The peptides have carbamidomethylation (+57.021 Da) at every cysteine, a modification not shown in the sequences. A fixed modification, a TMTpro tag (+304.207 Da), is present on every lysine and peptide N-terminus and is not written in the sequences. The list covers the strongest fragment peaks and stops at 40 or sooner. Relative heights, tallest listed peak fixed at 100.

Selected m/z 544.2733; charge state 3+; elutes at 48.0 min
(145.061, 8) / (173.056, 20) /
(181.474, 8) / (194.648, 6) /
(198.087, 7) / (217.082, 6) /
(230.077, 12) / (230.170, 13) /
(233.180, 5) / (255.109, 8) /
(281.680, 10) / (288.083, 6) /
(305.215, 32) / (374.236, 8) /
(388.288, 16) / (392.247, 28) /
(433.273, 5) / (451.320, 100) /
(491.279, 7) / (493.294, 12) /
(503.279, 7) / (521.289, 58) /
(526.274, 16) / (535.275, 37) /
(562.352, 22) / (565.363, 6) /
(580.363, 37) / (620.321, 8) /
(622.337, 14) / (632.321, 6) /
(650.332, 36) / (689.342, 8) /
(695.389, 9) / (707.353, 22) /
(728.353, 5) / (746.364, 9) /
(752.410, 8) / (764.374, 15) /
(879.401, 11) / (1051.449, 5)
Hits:
  SEEGGDGDEK, 99%
Bond coverage: 9 of 9; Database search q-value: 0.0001; Precursor neutral mass: 1629.798 Da; Order taken from the database: none
Peak identities:
int. GD-CO: 145.061
int. GD: 173.056
int. GGD: 230.077
y2-H2O^2+: 281.680
int. DGD: 288.083
intact tag: 305.215
b1: 392.247
y1: 451.320
a2: 493.294
b2-H2O: 503.279
b2: 521.289
y2-H2O: 562.352
y2: 580.363
a3: 622.337
b3-H2O: 632.321
b3: 650.332
b4-H2O: 689.342
y3: 695.389
b4: 707.353
b5-H2O: 746.364
y4: 752.410
b5: 764.374
b6: 879.401
b8: 1051.449

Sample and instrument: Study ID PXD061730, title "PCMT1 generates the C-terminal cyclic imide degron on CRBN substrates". The study covers Homo sapiens and Mus musculus. Sample details: run type: fraction series; material: hippocampus; tmt channels: wild type and Crbn knockout mice (4 each); fraction: 7. Proteins were subjected to digestion with trypsin. How were the spectra acquired? On Orbitrap Eclipse, using HCD.